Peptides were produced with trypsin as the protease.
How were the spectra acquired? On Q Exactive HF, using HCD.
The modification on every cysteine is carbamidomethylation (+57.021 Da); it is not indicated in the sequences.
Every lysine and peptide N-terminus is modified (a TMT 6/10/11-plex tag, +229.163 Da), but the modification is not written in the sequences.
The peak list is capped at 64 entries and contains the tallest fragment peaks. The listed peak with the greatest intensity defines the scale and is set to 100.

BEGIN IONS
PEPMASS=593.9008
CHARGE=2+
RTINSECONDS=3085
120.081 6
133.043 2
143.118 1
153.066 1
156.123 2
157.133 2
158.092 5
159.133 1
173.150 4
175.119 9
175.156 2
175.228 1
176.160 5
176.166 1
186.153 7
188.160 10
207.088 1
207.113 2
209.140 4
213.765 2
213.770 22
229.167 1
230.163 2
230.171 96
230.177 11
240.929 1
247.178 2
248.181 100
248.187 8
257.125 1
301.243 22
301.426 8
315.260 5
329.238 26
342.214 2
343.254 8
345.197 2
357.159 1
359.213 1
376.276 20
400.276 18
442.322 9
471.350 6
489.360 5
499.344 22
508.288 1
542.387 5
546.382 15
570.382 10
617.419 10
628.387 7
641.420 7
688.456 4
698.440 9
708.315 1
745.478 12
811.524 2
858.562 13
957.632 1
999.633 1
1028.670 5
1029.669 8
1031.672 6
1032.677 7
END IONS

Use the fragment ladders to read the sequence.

Neutral mass 1185.787 Da (precursor m/z 593.9008, 2+).

y series, reading in from the C-terminus, initial value water plus a proton (19.018):
y1 376.276: +357.258 = K(+229.16)
y2 489.360: +113.084 = L/I
y3 617.419: +128.059 = Q
y4 688.456: +71.037 = A
Last y ion to MH+: 498.34 = a gap consistent with L/I + R, after taking off the terminal +229.16

b series, N-terminal residue first, counted from a proton (1.007):
b1 343.254: +342.247 = L/I with the terminal +229.16
b2 400.276: +57.022 = G
b3 499.344: +99.068 = V
b4 570.382: +71.038 = A
b5 698.440: +128.058 = Q
b6 811.524: +113.084 = L/I
Last b ion to whole peptide (MH+, less water): 357.26 = K(+229.16)

Peptide: LGVAQIK | calculated mass: 1185.785 Da. The steps do not tell L from I, so the letters chosen there are not shown by the ladders.

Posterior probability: 98%
Fragment assignments: tag ion 230.171, a1+ 315.260, b1+ 343.254, y1+ 376.276, b2+ 400.276, a3+ 471.350, y2+ 489.360, b3+ 499.344, a4+ 542.387, b4+ 570.382, y3+ 617.419, y4+ 688.456, b5+ 698.440, b6+ 811.524